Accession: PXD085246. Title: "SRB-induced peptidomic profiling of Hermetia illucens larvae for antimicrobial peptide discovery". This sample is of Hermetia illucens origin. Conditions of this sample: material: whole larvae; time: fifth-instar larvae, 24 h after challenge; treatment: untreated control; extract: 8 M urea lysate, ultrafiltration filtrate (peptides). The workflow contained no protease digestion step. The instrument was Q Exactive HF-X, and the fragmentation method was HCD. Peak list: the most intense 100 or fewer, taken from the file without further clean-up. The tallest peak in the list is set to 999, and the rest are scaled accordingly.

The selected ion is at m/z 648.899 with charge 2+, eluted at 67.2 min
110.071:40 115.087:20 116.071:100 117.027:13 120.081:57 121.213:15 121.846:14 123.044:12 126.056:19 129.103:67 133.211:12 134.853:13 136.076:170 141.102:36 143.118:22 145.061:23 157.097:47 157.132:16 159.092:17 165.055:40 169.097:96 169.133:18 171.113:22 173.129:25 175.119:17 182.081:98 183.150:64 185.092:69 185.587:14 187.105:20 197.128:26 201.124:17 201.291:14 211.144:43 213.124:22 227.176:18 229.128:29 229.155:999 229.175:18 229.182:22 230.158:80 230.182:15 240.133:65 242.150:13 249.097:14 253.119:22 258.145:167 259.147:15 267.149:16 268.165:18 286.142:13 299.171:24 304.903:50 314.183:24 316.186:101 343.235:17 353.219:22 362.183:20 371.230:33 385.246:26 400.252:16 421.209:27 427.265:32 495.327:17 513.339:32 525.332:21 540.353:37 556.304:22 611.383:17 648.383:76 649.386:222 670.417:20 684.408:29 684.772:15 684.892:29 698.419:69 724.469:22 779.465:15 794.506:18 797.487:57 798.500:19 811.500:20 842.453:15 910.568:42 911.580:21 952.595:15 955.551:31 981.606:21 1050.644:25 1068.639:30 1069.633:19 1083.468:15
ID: SGLLGQKLIASPL [0.99]
Mods: none
Calculated monoisotopic mass: 1295.7813 Da
Protein match: Uncharacterized protein (HERILL_LOCUS4004, A0A7R8YPQ0)
Precursor neutral mass: 1295.783 Da
What each peak is:
y2: 229.155
y3: 316.186
b2: 145.061
b3: 258.145
b4: 371.230
b6: 556.304
b7: 684.408
b8: 797.487
b9: 910.568
b10: 981.606
b11: 1068.639
y2-H2O: 211.144
y7-NH3: 724.469
b3-H2O: 240.133
b4-H2O: 353.219
b8-H2O: 779.465
b11-H2O: 1050.644
a4: 343.235
int GL-CO: 143.118
int SP-CO: 157.097
int GL: 171.113
int SP: 185.092
int LL: 227.176
int LGQ: 299.171
int GQK: 314.183
int LIAS: 385.246
int LGQK: 427.265
y2 isotope: 230.158
b3 isotope: 259.147
b11 isotope: 1069.633